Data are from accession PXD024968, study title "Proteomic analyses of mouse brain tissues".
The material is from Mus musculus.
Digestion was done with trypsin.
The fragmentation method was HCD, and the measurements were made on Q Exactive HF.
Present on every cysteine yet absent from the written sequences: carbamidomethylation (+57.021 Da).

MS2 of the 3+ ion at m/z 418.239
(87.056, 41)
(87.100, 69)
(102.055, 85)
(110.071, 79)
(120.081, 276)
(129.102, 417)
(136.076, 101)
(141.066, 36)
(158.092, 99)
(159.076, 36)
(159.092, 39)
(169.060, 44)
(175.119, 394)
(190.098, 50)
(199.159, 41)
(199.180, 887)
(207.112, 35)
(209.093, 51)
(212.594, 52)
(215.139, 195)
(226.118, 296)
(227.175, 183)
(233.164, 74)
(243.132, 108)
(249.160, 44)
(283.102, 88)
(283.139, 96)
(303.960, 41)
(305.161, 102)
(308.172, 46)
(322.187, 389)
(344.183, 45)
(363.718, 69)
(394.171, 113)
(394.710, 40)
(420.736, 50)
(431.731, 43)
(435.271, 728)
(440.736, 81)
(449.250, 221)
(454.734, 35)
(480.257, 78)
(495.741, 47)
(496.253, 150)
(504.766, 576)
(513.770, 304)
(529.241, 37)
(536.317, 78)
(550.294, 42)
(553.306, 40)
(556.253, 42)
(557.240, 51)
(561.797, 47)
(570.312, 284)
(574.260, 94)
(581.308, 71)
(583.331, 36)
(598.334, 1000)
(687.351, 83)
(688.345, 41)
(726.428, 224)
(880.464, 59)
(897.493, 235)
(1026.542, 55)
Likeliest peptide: LLEGNKYIFR (99%)
Elemental formula: C59H93N15O15 | Matched intensity: 72% | Bonds covered: 9 of 9 | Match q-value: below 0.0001 | Measured neutral mass: 1251.695 Da | Order not shown by the fragments: none
Labelled peaks:
- y1, 175.119
- y2, 322.187
- y3, 435.271
- y4, 598.334
- y5, 726.428
- y5^2, 363.718
- y6^2, 420.736
- y7, 897.493
- y7^2, 449.250
- y8, 1026.542
- y8^2, 513.770
- y9^2, 570.312
- b2, 227.175
- y1-NH3, 158.092
- y2-NH3, 305.161
- y4-NH3, 581.308
- y7-NH3, 880.464
- y7-NH3^2, 440.736
- y8-H2O^2, 504.766
- y9-NH3^2, 561.797
- a2, 199.180
- LE-CO internal, 215.139
- LE internal, 243.132
- imm N, 87.056
- imm E, 102.055
- imm F, 120.081
- imm Y, 136.076